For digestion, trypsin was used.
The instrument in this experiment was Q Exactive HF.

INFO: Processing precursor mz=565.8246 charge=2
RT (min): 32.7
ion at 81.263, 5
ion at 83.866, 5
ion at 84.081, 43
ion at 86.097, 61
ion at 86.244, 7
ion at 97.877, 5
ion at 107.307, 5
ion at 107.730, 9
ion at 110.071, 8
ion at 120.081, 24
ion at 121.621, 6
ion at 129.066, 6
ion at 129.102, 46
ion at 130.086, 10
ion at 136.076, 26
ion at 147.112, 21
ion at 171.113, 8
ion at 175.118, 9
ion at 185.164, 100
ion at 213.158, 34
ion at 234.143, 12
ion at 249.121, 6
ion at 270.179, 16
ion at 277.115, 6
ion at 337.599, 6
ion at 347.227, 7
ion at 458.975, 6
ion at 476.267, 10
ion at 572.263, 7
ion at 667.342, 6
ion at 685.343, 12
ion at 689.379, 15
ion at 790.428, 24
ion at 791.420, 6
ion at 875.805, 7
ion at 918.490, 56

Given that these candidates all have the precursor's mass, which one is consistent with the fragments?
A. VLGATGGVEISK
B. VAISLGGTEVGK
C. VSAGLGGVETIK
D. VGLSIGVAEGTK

Option A. Matches among the b and y ions: 9 for A, 2 for B, 1 for C and 2 for D.

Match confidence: near certain, 99%
Ions assigned: 84.081: imm K-NH3, 86.097: imm L/I, 129.066: int GA, 129.102: y1-H2O, 130.086: y1-NH3, 147.112: y1, 171.113: int LG, 185.164: a2, 213.158: b2, 234.143: y2, 270.179: b3, 347.227: y3, 476.267: y4, 689.379: y7, 790.428: y8, 918.490: y10